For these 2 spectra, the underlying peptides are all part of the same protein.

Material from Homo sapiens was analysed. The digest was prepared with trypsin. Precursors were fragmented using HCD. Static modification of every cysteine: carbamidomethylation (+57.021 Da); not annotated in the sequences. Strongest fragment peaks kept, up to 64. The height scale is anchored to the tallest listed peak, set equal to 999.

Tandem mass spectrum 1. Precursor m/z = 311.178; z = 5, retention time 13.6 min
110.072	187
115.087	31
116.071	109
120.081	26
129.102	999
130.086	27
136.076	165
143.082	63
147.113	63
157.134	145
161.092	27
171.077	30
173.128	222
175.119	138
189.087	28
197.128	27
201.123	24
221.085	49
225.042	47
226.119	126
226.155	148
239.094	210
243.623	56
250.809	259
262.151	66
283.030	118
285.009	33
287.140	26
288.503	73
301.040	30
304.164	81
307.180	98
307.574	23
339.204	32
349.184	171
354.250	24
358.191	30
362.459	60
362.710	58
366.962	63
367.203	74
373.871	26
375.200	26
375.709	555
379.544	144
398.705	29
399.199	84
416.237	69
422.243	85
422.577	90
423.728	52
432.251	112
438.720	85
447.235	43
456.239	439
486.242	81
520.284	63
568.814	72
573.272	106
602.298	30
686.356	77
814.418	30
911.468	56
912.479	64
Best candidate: STVKPKPQLSHSSR 99%
Peak identities:
mz,ion
110.072,immonium H
161.092,a2
171.077,b2-H2O
175.119,y1
189.087,b2
243.623,y4²⁺
262.151,y2
287.140,y5²⁺
307.574,prec-H2O⁵⁺
339.204,internal PQL
349.184,y3
354.250,internal KPK
379.544,y10³⁺
398.705,y7-H2O²⁺
399.199,y7-NH3²⁺
422.243,y11³⁺
422.577,y11³⁺+i
447.235,y8-H2O²⁺
456.239,y8²⁺
486.242,y4
520.284,y9²⁺
568.814,y10²⁺
573.272,y5
686.356,y6
814.418,y7
911.468,y8
912.479,y8+i

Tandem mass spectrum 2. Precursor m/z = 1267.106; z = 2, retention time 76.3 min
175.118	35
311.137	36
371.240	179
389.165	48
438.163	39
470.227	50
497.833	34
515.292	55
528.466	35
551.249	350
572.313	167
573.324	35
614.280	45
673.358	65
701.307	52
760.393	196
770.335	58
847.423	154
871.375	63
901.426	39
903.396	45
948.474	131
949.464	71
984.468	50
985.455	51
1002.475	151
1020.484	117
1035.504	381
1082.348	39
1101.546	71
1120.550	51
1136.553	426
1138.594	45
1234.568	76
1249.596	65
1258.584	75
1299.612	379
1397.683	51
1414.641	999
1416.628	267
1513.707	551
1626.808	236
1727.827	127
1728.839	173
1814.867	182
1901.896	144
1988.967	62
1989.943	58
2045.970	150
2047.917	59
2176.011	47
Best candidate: VTGTEGSSSTLVDYTSTSSTGGSPVR 99%
Peak identities:
mz,ion
175.118,y1
371.240,y3
389.165,internal TGTE
470.227,b5-H2O
515.292,y5
572.313,y6
614.280,b7-H2O
673.358,y7
701.307,b8-H2O
760.393,y8
847.423,y9
948.474,y10
1002.475,b11-H2O
1020.484,b11
1035.504,y11
1101.546,b12-H2O
1136.553,y12
1234.568,b13
1258.584,prec-NH3²⁺
1299.612,y13
1414.641,y14
1513.707,y15
1626.808,y16
1727.827,y17
1728.839,y17+i
1814.867,y18
1901.896,y19
2045.970,y21

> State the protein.
E3 ubiquitin-protein ligase RBBP6 (RBBP6, Q7Z6E9).